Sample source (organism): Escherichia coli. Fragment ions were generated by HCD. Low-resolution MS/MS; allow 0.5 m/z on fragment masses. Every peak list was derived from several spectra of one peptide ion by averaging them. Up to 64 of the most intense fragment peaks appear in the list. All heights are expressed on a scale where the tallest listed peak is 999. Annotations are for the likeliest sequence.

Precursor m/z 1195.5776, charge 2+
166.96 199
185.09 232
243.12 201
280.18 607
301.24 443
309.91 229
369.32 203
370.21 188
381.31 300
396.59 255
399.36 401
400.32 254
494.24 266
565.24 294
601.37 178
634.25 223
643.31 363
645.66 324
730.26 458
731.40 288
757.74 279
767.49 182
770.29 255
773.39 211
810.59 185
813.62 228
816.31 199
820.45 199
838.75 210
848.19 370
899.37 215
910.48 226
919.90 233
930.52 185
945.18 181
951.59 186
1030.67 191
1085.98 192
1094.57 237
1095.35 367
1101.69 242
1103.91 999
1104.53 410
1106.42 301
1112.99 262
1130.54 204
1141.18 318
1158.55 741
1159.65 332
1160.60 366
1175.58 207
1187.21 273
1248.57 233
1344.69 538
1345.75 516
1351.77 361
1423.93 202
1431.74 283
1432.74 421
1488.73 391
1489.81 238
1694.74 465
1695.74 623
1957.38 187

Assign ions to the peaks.
1103.91 -> y22++, 1158.55 -> y12, 1344.69 -> y13, 1345.75 -> y13 isotope, 1694.74 -> y17, 730.26 -> y7, 301.24 -> y3, 1488.73 -> y15, 848.19 -> y17++, 643.31 -> y6, 1159.65 -> y12 isotope, 565.24 -> b6-H2O, 1431.74 -> y14, 1101.69 -> y11, 1489.81 -> y15 isotope, 1094.57 -> y22-H2O++, 185.09 -> b2, 369.32 -> b4, 810.59 -> y16-H2O++, 930.52 -> y9

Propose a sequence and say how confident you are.
* LAPSLTLGC[Methylthio]GSWGGNSISENVGPK (99%)

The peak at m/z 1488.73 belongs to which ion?
The ion observed at m/z 1488.73 is y15. It represents the last 15 residues (GSWGGNSISENVGPK), charge 1+.

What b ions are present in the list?
b2 and b4.

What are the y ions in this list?
y3, y6, y7, y9, y11, y12, y13, y14, y15, y17 and y22.